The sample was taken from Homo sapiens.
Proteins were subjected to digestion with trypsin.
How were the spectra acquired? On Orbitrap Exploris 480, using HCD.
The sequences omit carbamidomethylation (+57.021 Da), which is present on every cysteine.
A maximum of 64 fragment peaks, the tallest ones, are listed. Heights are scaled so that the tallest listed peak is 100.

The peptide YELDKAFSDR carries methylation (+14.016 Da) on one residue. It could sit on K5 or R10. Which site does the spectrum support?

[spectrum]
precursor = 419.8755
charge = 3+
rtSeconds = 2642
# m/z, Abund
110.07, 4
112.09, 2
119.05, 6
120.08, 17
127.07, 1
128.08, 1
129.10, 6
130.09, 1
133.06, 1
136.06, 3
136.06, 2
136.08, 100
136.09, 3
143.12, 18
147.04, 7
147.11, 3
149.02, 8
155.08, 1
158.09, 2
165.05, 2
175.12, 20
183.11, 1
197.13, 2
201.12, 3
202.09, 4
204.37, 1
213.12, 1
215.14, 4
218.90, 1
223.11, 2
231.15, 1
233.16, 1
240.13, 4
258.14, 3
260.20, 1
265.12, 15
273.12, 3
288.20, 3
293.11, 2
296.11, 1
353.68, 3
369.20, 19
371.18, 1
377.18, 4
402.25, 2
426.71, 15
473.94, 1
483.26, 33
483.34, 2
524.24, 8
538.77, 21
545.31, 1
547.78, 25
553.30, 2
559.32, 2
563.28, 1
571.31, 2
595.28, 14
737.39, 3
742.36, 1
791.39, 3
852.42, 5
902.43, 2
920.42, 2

The peptide is YELDK[Methyl]AFSDR; the site is K5. The site that agrees with y1 at 175.12, y4 at 524.24 and y5 at 595.28 is K5 and not R10.

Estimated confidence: 0.90
Peak annotations: 112.09 imm(R-NH3); 120.08 imm(F); 136.08 imm(Y); 158.09 y1-NH3; 175.12 y1; 258.14 internal DK[Methyl]; 265.12 a2; 273.12 y2-NH3; 293.11 b2; 369.20 y6++; 377.18 y3; 426.71 y7++; 483.26 y8++; 524.24 y4; 538.77 y9-H2O++; 547.78 y9++; 595.28 y5; 737.39 y6; 852.42 y7